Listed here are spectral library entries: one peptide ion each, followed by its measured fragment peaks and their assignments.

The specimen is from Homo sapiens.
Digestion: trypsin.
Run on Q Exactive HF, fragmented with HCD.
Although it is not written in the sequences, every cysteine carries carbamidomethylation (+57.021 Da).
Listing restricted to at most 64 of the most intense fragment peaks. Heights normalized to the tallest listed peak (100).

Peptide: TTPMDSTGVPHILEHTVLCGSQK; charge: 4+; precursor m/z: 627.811
120.081	64	?
129.102	87	y1-H2O
130.065	35	?
130.086	100	y1-NH3
133.043	12	C(cam) immonium
136.076	27	?
147.113	40	y1
153.102	55	?
157.097	29	internal-GV
159.077	12	internal-TG
159.092	28	?
171.149	12	?
173.129	16	internal-TV-CO
175.108	71	a2
178.053	51	?
185.165	15	?
201.106	56	internal-PM-CO
201.123	15	internal-TV
203.103	47	b2
210.025	43	?
229.101	26	internal-PM
235.119	33	internal-PH
244.166	23	?
275.207	12	?
304.009	9	?
343.125	13	?
344.128	33	internal-PMD
419.225	21	y4
447.257	24	?
461.708	11	?
499.908	9	?
506.249	11	?
534.281	23	?
540.284	18	y14^3
572.785	14	?
573.035	15	?
577.286	17	y21^4
577.538	14	y21^4+i
579.255	31	y5
589.229	10	internal-PMDSTG
595.353	14	?
688.296	15	?
692.339	48	y6
692.867	17	y12^2
696.366	12	?
736.275	13	?
749.360	12	?
761.396	12	y13^2
769.382	14	y21^3
777.391	21	?
791.408	23	y7
800.917	22	y14-H2O^2
809.451	44	?
809.922	96	y14^2
887.968	12	y16^2
892.457	19	y8
908.521	17	?
966.366	12	?
982.007	10	y18^2
1029.512	16	y9
1039.522	23	y19^2
1158.558	11	y10
1271.638	17	y11
1384.716	10	y12
Estimated confidence: confident, 99%

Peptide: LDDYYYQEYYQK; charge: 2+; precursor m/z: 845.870
120.081	11	?
129.102	19	y1-H2O
130.086	13	y1-NH3
136.076	85	Y immonium
147.113	22	y1
175.119	6	?
178.053	25	?
181.097	6	?
183.113	15	?
201.123	20	a2
202.082	8	?
210.026	17	?
229.118	32	b2
240.134	6	?
251.103	31	internal-DY-CO
257.161	15	y2-H2O
258.109	11	internal-QE
258.145	23	y2-NH3
275.171	21	y2
279.098	13	internal-DY
292.129	27	internal-YQ
299.139	21	internal-YY-CO
304.018	8	?
327.134	16	internal-YY
344.145	100	b3
347.160	6	?
349.119	8	?
394.124	22	internal-DDY
403.162	6	internal-YQE-H2O
421.172	21	internal-YQE
438.235	40	y3
442.163	10	internal-DYY
455.193	10	internal-YYQ
461.202	11	?
462.184	13	?
477.175	11	?
479.214	26	a4
507.209	13	b4
557.188	7	internal-DDYY
559.219	6	?
567.208	8	?
576.243	11	?
584.233	16	internal-YYQE
597.255	7	?
601.299	29	y4
625.250	8	?
642.276	8	?
730.341	25	y5
746.386	42	?
747.301	10	?
747.379	9	?
817.423	22	?
840.391	6	y6-H2O
841.375	15	y6-NH3
858.400	21	y6
888.466	6	?
930.507	7	?
1017.540	30	?
1021.463	61	y7
1116.608	30	?
1184.526	36	y8
1215.681	6	?
1347.590	8	y9
1462.617	7	y10
Estimated confidence: confident, 99%

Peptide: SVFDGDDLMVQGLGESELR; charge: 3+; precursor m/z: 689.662
120.081	65	F immonium
129.102	21	?
130.065	57	?
132.102	11	?
136.076	25	?
143.118	15	?
147.113	11	?
159.092	9	?
159.113	100	a2
170.060	20	?
173.128	16	?
175.119	29	y1
185.165	22	?
187.108	40	b2
187.144	26	?
199.108	9	?
199.181	12	?
201.124	9	?
210.025	25	?
213.160	9	?
214.119	14	?
215.140	13	?
219.134	24	?
219.149	10	?
227.103	14	?
227.176	10	?
228.135	20	internal-VQ
233.129	11	?
235.120	17	?
261.123	15	?
263.103	9	internal-FD
288.203	22	y2
298.177	13	?
304.016	30	?
380.172	39	?
389.182	36	?
403.110	9	internal-DGDD
404.744	11	?
445.251	10	?
453.270	22	?
485.753	15	y9-H2O^2
504.277	34	y4
527.241	9	?
550.179	10	?
558.336	33	?
633.320	20	y5
662.308	41	?
671.418	36	?
718.269	11	b7-H2O
803.423	19	y7
831.355	15	b8-H2O
849.357	14	b8
860.447	100	y8
902.549	9	?
903.552	11	?
905.532	41	?
911.502	11	?
970.504	9	?
971.481	18	y9-NH3
980.404	10	b9
988.506	46	y9
1087.575	22	y10
1097.582	9	?
1218.619	11	y11
Estimated confidence: confident, 99%